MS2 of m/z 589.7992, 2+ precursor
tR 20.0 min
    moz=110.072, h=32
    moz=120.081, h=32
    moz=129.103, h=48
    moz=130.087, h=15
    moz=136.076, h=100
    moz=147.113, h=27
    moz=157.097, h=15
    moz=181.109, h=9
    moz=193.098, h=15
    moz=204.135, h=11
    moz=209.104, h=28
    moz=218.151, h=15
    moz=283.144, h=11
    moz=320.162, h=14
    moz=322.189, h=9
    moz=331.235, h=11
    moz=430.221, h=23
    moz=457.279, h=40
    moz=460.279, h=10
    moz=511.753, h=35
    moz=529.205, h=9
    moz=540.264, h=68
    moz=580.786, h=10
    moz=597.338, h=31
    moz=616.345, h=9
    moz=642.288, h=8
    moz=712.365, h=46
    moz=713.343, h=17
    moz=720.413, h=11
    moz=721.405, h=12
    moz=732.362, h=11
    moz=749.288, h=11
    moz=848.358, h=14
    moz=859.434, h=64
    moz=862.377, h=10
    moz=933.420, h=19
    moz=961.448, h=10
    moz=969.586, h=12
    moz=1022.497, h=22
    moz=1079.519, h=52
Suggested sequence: VGYFDHELAK
Estimated confidence: 99%
Elemental formula: C55H79N13O16
Theoretical neutral mass: 1177.5768 Da
Precursor mass error: +6.0 ppm
Matched intensity: 73%
Cleavages seen: 9 of 9
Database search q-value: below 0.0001
Measured neutral mass: 1177.584 Da
Annotation: 110.072 is imm. H, 120.081 is imm. F, 129.103 is a2+, 130.087 is y1-NH3+, 136.076 is imm. Y, 147.113 is y1+, 157.097 is b2+, 218.151 is y2+, 320.162 is b3+, 331.235 is y3+, 430.221 is y7++, 460.279 is y4+, 511.753 is y8++, 529.205 is int. FDHE, 540.264 is y9++, 597.338 is y5+, 712.365 is y6+, 848.358 is b7+, 859.434 is y7+, 961.448 is b8+, 1022.497 is y8+, 1079.519 is y9+

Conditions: The study covers Nitratidesulfovibrio vulgaris str. Hildenborough and Methanococcus maripaludis S2. Sample details: material: whole cells; medium: CCMA medium, anaerobic, 37 °C; time: stationary phase. The enzyme used for digestion was trypsin. Spectra were recorded on Orbitrap Exploris 480 using HCD fragmentation.